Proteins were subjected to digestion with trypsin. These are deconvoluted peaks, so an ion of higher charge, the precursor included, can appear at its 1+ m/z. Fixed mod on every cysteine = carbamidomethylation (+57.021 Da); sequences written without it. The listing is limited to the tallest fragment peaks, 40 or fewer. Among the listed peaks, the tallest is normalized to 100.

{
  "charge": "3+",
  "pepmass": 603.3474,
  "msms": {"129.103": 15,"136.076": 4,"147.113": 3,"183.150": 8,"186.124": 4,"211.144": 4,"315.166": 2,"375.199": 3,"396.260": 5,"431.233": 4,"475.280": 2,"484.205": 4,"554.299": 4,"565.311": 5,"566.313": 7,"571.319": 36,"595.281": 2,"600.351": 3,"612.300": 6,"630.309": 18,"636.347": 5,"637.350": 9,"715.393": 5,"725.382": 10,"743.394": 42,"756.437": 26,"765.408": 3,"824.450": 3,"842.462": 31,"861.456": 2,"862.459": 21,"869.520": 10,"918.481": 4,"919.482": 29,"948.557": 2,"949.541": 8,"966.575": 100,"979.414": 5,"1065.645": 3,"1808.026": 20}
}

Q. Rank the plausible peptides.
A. KLDDGTIVPLGKPVNNK, 99%

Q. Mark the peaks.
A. 966.575 -> y9 | 743.394 -> b7 | 571.319 -> y5 | 842.462 -> b8 | 756.437 -> y7 | 1808.026 -> parent | 630.309 -> b6 | 129.103 -> y1-H2O | 869.520 -> y8 | 725.382 -> b7-H2O | 949.541 -> y9-NH3 | 183.150 -> int. PL-CO | 612.300 -> b6-H2O | 396.260 -> int. PLGK | 186.124 -> int. GK | 211.144 -> int. PL | 554.299 -> y5-NH3 | 824.450 -> b8-H2O | 375.199 -> y3 | 1065.645 -> y10 | 147.113 -> y1 | 475.280 -> y9-NH3++

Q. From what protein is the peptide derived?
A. Poly [ADP-ribose] polymerase (LOC113495048, A0A7E5VMM1, Trichoplusia ni), residues 953 to 969.